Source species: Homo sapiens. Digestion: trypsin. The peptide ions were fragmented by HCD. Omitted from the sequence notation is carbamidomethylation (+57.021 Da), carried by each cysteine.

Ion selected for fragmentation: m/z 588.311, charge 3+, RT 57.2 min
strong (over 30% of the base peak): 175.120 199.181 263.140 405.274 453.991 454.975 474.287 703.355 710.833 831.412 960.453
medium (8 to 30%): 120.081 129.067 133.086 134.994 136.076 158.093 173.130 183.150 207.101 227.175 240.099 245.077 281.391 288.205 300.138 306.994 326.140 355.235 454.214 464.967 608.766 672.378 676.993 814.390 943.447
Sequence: LLQFSTIQ[Deamidated]QNDWLR
Certainty: firm, 99%
Modifications: deamidation on Q8
Calculated monoisotopic mass: 1761.9050 Da
Intensity explained: 45%
Bonds covered: 8 of 13
Taxon: Homo sapiens
Precursor neutral mass: 1761.911 Da
Peak annotations: y5 at 703.36 | a2 at 199.18 | y3 at 474.29 | y7 at 960.45 | y6 at 831.41 | y1 at 175.12 | immonium F at 120.08 | y6-NH3 at 814.39 | y2 at 288.21 | b3 at 355.24 | b6-H2O at 672.38 | b2 at 227.18 | y1-NH3 at 158.09